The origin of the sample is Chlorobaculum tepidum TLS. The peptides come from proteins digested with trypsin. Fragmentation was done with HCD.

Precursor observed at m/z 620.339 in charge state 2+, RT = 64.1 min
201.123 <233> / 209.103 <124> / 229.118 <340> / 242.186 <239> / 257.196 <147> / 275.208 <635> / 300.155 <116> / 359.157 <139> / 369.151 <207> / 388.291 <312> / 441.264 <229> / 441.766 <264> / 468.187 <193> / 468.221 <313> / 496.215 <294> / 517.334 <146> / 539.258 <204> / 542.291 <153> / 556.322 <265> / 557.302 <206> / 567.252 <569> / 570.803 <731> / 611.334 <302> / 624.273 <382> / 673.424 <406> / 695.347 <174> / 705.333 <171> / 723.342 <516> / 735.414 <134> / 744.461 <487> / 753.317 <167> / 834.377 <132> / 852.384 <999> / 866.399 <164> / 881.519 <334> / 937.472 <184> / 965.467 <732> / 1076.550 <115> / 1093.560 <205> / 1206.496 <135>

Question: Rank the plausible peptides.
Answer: VGSDHAGVELKK (confidence 99%)

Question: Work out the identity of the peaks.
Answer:
internal-VE-CO	201.123
internal-HA	209.103
internal-VE	229.118
internal-LK	242.186
y2-H2O+	257.196
y2+	275.208
b4+	359.157
y3+	388.291
y8++	441.264
a5+	468.221
b5+	496.215
y4+	517.334
a6+	539.258
y10++	542.291
b6+	567.252
y11++	570.803
precursor-H2O++	611.334
b7+	624.273
y6+	673.424
a8+	695.347
b8-H2O+	705.333
b8+	723.342
y7+	744.461
b9-H2O+	834.377
b9+	852.384
y8+	881.519
a10+	937.472
b10+	965.467
b11+	1093.560

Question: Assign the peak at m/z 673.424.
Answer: It is y6+ at m/z 673.424: the last 6 residues (GVELKK), charge 1+.

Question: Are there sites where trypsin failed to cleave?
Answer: Yes: after K11 (1 in all).

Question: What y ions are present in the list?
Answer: y2, y3, y4, y6, y7, y8, y10 and y11.